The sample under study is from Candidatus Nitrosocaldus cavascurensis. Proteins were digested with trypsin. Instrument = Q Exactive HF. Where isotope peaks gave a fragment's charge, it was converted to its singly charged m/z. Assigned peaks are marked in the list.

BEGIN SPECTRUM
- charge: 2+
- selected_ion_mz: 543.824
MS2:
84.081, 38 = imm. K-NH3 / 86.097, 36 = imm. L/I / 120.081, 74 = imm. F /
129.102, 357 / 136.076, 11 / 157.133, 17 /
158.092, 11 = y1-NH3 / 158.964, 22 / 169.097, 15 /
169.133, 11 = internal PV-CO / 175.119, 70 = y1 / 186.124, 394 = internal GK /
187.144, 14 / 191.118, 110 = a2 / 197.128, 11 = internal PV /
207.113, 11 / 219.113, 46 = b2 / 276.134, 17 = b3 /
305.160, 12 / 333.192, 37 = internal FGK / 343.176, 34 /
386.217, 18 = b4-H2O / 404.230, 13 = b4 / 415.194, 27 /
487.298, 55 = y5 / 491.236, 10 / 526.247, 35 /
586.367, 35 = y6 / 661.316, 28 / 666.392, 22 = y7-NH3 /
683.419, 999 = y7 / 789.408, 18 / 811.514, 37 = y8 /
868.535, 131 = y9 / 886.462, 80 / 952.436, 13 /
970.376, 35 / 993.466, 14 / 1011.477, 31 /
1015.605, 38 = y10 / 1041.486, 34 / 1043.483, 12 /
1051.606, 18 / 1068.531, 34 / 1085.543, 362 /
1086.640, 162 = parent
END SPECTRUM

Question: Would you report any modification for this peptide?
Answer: The answer is no.

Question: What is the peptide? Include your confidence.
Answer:
  AFGKPVGLAAR (prob. 99%)